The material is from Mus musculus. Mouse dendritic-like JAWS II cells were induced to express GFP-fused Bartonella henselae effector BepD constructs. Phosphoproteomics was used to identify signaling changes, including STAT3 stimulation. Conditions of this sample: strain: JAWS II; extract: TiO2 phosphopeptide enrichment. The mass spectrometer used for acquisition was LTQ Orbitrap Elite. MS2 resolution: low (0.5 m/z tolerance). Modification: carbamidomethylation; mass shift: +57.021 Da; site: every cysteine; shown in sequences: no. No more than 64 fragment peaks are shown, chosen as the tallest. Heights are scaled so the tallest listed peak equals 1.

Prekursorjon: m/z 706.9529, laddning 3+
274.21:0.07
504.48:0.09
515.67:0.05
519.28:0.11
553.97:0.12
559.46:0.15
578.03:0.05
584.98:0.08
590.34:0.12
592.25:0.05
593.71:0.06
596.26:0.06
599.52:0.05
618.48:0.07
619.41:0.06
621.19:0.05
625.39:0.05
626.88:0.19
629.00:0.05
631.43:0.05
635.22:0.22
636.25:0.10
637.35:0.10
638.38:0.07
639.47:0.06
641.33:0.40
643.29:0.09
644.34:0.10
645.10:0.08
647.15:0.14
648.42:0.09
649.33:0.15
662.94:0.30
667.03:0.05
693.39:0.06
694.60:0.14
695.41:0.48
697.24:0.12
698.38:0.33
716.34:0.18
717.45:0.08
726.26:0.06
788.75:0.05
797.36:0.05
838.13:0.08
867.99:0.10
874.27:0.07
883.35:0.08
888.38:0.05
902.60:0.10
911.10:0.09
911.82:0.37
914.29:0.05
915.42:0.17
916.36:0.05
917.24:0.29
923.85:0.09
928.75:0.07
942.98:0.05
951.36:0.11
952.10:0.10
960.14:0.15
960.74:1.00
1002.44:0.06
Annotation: y2 at 274.21 | y4 at 504.48 | y6 at 716.34 | y7 at 883.35 | y9^2 at 559.46 | y12^2 at 695.41 | y16^2 at 917.24 | y17^2 at 960.74 | b6 at 592.25 | b9 at 915.42 | b10 at 1002.44 | y6-H2O at 698.38 | y10-H3PO4^2 at 553.97 | y14-H3PO4^2 at 788.75 | y16-H3PO4^2 at 867.99 | y17-H3PO4^2 at 911.82 | b17-H3PO4^2 at 874.27 | y6 13C at 717.45 | b9 13C at 916.36
Rank 1: AQSSAM(ox)HSVSSM(ox)S(ph)PDTEVR (confident)
Molecular formula: C79H132N25O37PS2
Monoisotopic mass: 2117.8395 Da
Mass error: -1.2 ppm
Share of listed intensity explained: 46%
Backbone bonds with an ion: 10 of 18
Protein match: Tyrosine-protein phosphatase non-receptor type 1 (Ptpn1, P35821)
Residues: 352-370
Observed mass: 2117.837 Da